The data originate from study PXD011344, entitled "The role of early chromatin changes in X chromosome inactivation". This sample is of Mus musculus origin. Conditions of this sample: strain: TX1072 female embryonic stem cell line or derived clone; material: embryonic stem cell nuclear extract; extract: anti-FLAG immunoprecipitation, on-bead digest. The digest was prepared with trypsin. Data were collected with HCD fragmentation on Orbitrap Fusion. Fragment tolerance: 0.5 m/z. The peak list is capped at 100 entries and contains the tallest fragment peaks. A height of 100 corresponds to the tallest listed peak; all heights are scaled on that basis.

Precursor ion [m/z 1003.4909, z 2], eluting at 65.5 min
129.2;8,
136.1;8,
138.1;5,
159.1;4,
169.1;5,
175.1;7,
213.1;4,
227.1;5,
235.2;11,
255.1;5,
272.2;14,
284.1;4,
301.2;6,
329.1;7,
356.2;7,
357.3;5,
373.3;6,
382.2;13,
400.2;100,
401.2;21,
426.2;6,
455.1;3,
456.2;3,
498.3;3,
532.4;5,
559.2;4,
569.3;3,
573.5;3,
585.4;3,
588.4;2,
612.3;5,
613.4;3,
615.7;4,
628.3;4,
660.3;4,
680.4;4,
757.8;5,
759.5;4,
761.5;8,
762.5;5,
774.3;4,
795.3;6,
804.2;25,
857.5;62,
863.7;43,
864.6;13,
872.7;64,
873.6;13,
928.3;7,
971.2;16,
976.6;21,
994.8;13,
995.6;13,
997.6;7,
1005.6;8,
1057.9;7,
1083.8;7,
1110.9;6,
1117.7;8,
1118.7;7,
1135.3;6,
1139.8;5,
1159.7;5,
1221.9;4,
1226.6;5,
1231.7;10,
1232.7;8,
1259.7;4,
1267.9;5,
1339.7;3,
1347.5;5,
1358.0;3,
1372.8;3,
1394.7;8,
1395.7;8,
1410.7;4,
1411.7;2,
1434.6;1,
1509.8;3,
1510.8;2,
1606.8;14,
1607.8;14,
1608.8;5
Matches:
- VYHPDYNNELTQFLPR	0.99
Modifications: none
Theoretical neutral mass: 2004.9694 Da
Mass error: -1.1 ppm
Explained intensity: 62%
Cleavages seen: 11 of 15
Protein: PDZ domain-containing protein 11 (Pdzd11, Q9CZG9)
Species: Mus musculus
Precursor neutral mass: 2004.967 Da
Order taken from the database: V1-Y2, N8-L10, F13-L14
Fragment annotation: 400.2 (b3), 872.7 (y14++), 857.5 (y7-NH3), 863.7 (y14-H2O++), 804.2 (y13++), 401.2 (b3 isotope), 1607.8 (y13 isotope), 272.2 (y2), 1606.8 (y13), 994.8 (p-H2O++), 382.2 (b3-H2O), 235.2 (a2), 1231.7 (y10), 761.5 (y6), 1232.7 (y10 isotope), 1117.7 (y9), 136.1 (immonium Y), 1395.7 (y11 isotope), 1394.7 (y11), 175.1 (y1), 1118.7 (y9 isotope), 612.3 (b5), 255.1 (y2-NH3), 532.4 (y4), 762.5 (y6 isotope), 660.3 (y5), 1509.8 (y12), 1510.8 (y12 isotope)